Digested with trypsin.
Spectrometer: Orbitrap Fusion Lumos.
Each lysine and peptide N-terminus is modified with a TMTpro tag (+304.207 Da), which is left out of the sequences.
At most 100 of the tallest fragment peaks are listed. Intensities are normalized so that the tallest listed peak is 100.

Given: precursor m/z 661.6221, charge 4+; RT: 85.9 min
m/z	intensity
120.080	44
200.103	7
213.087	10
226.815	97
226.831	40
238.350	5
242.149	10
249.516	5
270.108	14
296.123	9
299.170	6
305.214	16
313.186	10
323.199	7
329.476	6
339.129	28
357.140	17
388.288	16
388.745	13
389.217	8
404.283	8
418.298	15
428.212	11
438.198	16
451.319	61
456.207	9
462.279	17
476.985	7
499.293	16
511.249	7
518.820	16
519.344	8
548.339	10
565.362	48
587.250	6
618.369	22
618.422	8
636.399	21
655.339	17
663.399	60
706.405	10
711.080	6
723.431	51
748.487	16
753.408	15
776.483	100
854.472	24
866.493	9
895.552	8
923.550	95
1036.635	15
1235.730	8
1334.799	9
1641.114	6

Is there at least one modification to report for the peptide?
None.

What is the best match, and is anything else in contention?
* LTSGLFIQAVPDGSVMSANK (prob. 99%)

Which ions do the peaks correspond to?
immonium F 120.080, internal QA 200.103, internal PD 213.087, internal IQ 242.149, internal PDG 270.108, internal QAV 299.170, tag ion 305.214, internal IQA 313.186, internal PDGS 357.140, internal FIQ 389.217, b1 418.298, y1 451.319, internal PDGSV 456.207, b2 519.344, y2-NH3 548.339, y2 565.362, internal PDGSVM 587.250, y3 636.399, y10++ 655.339, b4 663.399, y4-NH3 706.405, y4 723.431, a5 748.487, b5 776.483, y5 854.472, a6 895.552, b6 923.550, b7 1036.635, b9 1235.730, b10 1334.799